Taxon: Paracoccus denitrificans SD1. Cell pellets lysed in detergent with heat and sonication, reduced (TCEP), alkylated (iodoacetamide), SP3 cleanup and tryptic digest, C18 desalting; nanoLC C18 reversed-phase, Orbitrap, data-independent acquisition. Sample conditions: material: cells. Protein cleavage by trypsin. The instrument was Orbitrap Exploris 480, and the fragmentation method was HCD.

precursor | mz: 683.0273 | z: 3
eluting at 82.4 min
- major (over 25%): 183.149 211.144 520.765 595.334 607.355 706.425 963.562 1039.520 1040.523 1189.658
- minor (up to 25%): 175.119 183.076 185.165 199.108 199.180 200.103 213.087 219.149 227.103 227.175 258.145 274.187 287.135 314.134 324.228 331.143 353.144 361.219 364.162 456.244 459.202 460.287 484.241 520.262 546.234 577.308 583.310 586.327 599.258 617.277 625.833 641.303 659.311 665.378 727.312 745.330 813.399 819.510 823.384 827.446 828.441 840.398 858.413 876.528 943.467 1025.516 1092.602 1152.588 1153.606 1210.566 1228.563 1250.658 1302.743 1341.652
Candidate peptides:
- AQMGAGTQLPESGLVFVSVR (0.99)
Mods: none | Formula: C89H147N25O28S | Calculated monoisotopic mass: 2046.0568 Da | Intensity explained: 65% | Organism: Paracoccus denitrificans | Observed mass: 2046.060 Da | Order taken from the database: A1-Q2, G4-A5, G6-T7
Fragment matches: y1 +R = 175.119 | y2 +V = 274.187 | y3 +S = 361.219 | y4 +V = 460.287 | y5 +F = 607.355 | y6 +V = 706.425 | y7 +L = 819.510 | y8 +G = 876.528 | y9 +S = 963.562 | y10 +E = 1092.602 | y11 +P = 1189.658 | y11++ = 595.334 | y12 +L = 1302.743 | b2 +AQ = 200.103 | b3 +M = 331.143 | b5 +GA = 459.202 | b7 +GT = 617.277 | b8 +Q = 745.330 | b9 +L = 858.413 | b13 = 1228.563 | b14 +L = 1341.652 | y11-H2O++ = 586.327 | b2-NH3 = 183.076 | b7-H2O = 599.258 | b8-H2O = 727.312 | b9-H2O = 840.398 | int. LP-CO = 183.149 | int. PE-CO = 199.108 | int. LP = 211.144 | int. PE = 227.103 | int. SGL = 258.145 | int. GTQ = 287.135 | int. PES = 314.134 | int. PESGL = 484.241 | int. PESGLV = 583.310